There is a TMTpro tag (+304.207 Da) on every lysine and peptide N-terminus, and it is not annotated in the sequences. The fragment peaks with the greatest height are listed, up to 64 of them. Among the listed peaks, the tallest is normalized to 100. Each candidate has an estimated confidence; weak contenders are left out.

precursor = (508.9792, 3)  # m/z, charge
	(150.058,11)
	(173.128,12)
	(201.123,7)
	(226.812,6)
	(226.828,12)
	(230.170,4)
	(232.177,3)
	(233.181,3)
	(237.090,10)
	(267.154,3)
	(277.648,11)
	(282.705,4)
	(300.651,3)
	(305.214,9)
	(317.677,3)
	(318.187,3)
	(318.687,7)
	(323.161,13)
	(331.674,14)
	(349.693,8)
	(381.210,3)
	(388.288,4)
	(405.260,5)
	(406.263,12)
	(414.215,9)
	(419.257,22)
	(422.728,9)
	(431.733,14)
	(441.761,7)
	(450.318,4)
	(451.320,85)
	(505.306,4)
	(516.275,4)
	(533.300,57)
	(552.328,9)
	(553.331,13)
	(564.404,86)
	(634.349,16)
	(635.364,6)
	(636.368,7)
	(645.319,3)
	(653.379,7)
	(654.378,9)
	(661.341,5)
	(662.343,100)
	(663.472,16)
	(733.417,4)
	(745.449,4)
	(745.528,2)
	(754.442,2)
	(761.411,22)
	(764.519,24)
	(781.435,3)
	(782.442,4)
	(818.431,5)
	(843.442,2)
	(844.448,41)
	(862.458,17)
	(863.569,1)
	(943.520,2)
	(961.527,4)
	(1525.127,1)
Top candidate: NNEVTVLK
Conf.: 99%
Modified residues: only the fixed ones | Chemical formula: C55[13C]14H119N13[15N]4O20 | Precursor error: -0.7 ppm | Cleavages seen: 7 of 7 | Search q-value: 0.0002 | Order not fixed by the main ion series: none
What each peak is: internal VT-CO 173.128, internal VT 201.123, y(2)(2+) 282.705, cleaved tag 305.214, b(1) 419.257, y(1) 451.320, a(2) 505.306, b(2)-NH3 516.275, b(2) 533.300, y(2) 564.404, a(3) 634.349, b(3)-NH3 645.319, b(3) 662.343, y(3) 663.472, a(4) 733.417, b(4) 761.411, y(4) 764.519, b(5)-H2O 844.448, b(5) 862.458, b(6)-H2O 943.520, b(6) 961.527

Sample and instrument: The sample under study is from Bdellovibrio bacteriovorus HD100. Recorded for this sample: strain: HD100 and K-12 MG1655; material: cell pellet; genotype: wild type; medium: Ca/HEPES buffer. The proteins were cleaved with trypsin. Analysis was carried out on Orbitrap Fusion Lumos.